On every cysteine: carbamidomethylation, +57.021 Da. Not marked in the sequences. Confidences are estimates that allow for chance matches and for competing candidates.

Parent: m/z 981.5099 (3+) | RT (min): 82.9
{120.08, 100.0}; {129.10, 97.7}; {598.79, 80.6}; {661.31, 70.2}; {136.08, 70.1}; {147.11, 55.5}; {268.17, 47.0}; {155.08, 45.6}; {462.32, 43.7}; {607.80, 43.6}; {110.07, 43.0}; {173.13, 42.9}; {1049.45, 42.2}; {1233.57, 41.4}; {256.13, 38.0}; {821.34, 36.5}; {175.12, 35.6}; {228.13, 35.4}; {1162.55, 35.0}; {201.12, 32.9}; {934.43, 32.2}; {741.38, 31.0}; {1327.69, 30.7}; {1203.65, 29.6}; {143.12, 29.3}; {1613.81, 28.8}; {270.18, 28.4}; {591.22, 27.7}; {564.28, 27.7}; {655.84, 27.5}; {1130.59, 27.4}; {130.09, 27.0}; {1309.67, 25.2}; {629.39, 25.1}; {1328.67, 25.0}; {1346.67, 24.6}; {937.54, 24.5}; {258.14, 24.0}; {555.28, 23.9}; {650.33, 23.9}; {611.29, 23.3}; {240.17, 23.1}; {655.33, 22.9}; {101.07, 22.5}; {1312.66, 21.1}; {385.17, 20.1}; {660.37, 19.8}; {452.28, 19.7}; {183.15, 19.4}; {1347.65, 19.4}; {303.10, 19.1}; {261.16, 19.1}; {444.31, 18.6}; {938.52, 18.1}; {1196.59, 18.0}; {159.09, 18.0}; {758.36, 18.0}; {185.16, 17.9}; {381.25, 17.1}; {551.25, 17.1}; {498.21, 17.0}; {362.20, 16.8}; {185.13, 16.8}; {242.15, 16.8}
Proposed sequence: (ac)-QVASHVGLHSASIPGILALDLCPSDTNK (90%)
Mods: acetylation on the N-terminus
Molecular formula: C127H208N36O42S
Calculated mass: 2941.4968 Da
Error: +3.8 ppm
Matched intensity: 40%
Cleavages seen: 11 of 27
Species: Homo sapiens
Measured neutral mass: 2941.508 Da
Order not fixed by the main ion series: Q1-I13, P14-I16, P23-D25
Interpreted peaks: y1 (147.11), y2 (261.16), y3 (362.20), y6 (661.31), y7 (821.34), y8 (934.43), y9 (1049.45), y10 (1162.55), y11 (1233.57), y12 (1346.67), y15 (1613.81), y1-H2O (129.10), y1-NH3 (130.09), y12-H2O (1328.67), b13-NH3 (1312.66), b19-H2O++ (938.52), a2 (242.15), int VAS (258.14), int IPG (268.17), int VGL (270.18), int IPGI (381.25), int PGILA (452.28), imm. Q (101.07), imm. H (110.07)

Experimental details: Species sampled: Homo sapiens. Sample details: material: liver tissue; method: LC-MS/MS, Q Exactive HF. The protease used was trypsin. The fragments were produced by HCD.